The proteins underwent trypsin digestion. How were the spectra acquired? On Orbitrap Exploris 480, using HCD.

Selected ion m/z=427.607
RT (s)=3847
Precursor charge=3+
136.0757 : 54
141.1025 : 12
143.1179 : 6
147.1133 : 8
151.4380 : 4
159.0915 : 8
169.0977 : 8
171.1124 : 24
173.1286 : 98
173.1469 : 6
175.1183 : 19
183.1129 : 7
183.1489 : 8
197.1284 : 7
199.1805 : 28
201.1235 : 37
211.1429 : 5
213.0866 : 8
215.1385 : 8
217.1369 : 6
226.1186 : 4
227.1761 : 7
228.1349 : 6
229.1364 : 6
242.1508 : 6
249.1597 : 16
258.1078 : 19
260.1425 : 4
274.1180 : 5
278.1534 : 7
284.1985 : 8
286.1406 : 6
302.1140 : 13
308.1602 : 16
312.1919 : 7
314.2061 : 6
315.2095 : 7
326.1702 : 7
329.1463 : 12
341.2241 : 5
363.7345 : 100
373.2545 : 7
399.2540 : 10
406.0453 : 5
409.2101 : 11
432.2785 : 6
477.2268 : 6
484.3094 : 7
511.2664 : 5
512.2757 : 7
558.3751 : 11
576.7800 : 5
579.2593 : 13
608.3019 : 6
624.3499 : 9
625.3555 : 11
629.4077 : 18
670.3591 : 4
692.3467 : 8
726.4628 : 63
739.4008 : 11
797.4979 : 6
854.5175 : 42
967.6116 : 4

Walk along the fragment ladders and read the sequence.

Converting the precursor at m/z 427.607 (3+) to neutral mass gives 1279.799 Da.

Starting from water plus a proton (19.018), the y series reads from the C-terminus:
y1 175.1183: +156.1005 = R
y3 373.2545: +198.1362 = possibly V + V
y4 558.3751: +185.1206 = K(+57.02)
y5 629.4077: +71.0326 = A
y6 726.4628: +97.0551 = P
y7 797.4979: +71.0351 = A
y8 854.5175: +57.0196 = G
y9 967.6116: +113.0941 = L/I
From: last y ion; to: whole peptide (MH+); difference: 313.19 = an unresolved gap

The b series is read from the N-terminus and starts from a proton (1.007):
b2 201.1235: +200.1162 = a gap (could be L/I + S, or T + V, in either order)
b3 314.2061: +113.0826 = L/I
b5 484.3094: +170.1033 = a gap (could be A + V, or G + L/I, in either order)

What the steps support is (200.1162 Da)LLGAPAK[Carbamidomethyl](198.1362 Da)R; they leave the rest open. L stands for leucine or isoleucine, which have the same mass.

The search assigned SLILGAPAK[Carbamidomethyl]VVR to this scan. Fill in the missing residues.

200.1162 Da is SL, whose residues add up to 200.116.
198.1362 Da is VV, whose residues add up to 198.137.
The peptide's calculated mass is 1279.798 Da.

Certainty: 90%
Interpreted peaks:
141.1025  int(AP-CO)
143.1179  int(LG-CO)
169.0977  int(AP)
171.1124  int(LG)
173.1286  a2
175.1183  y1
183.1129  b2-H2O
199.1805  int(LI-CO)
201.1235  b2
226.1186  int(GAP)
227.1761  int(LI)
242.1508  int(LGA)
284.1985  int(ILG)
314.2061  b3
315.2095  y5++
363.7345  y6++
373.2545  y3
399.2540  y7++
484.3094  b5
558.3751  y4
629.4077  y5
726.4628  y6
797.4979  y7
854.5175  y8
967.6116  y9